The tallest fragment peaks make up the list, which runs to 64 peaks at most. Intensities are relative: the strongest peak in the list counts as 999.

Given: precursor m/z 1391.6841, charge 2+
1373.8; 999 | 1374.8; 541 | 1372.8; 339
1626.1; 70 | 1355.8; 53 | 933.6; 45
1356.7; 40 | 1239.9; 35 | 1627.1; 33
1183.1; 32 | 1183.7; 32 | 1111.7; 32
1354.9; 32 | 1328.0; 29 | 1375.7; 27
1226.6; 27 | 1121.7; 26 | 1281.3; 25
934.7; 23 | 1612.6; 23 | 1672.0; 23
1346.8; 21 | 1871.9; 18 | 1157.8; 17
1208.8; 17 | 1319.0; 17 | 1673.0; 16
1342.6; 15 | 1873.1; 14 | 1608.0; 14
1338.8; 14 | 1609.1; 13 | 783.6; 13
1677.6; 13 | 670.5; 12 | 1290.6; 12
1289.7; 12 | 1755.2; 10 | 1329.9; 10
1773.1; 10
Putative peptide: VAQLEAQC(cam)QEPC(pam)KDTVQIHDITGK (uncertain, 40%)
Precursor neutral mass: 2781.354 Da
Labelled peaks: 670.5 (y6) | 783.6 (y7) | 1111.7 (y10) | 1354.9 (y12) | 1626.1 (y14) | 1121.7 (y19 2+) | 1672.0 (b14) | 1183.1 (b20 2+) | 1239.9 (b21 2+) | 1627.1 (y14 iso1) | 1673.0 (b14 iso1)

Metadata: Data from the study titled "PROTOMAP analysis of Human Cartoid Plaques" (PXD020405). The material is from Homo sapiens. Experimental condition: material: carotid atherosclerotic plaque tissue; clinical group: carotid atherosclerosis; method: SDS-PAGE in-gel tryptic digest, label-free LC-MS/MS; fraction: gel band 5. Peptides were generated by digestion with trypsin. Spectra were acquired by CID fragmentation. Fragments were measured at unit resolution, so match them within 0.5 m/z.